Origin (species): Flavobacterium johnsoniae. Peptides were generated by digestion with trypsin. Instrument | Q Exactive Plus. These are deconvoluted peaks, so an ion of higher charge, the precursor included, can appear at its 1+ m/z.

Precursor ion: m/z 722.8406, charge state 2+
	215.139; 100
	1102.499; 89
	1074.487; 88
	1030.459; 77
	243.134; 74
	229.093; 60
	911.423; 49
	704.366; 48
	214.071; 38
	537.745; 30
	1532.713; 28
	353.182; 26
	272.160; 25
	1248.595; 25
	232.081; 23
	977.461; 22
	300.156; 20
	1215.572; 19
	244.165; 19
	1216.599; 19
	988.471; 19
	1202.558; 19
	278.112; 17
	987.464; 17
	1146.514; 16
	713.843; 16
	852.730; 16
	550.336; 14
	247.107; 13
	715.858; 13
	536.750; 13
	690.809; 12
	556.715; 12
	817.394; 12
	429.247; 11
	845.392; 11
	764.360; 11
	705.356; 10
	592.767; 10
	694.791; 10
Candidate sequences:
* EIQYFD(+57.02)YNAPK: fair, 75%
Measured neutral mass: 1443.667 Da
Annotated peaks:
- 215.139: a2
- 1074.487: y8
- 243.134: b2
- 911.423: y7
- 537.745: y8(2+)
- 353.182: b3-H2O
- 244.165: y2
- 1202.558: y9
- 713.843: precursor-H2O(2+)
- 429.247: y4
- 764.360: y6
- 592.767: y9-H2O(2+)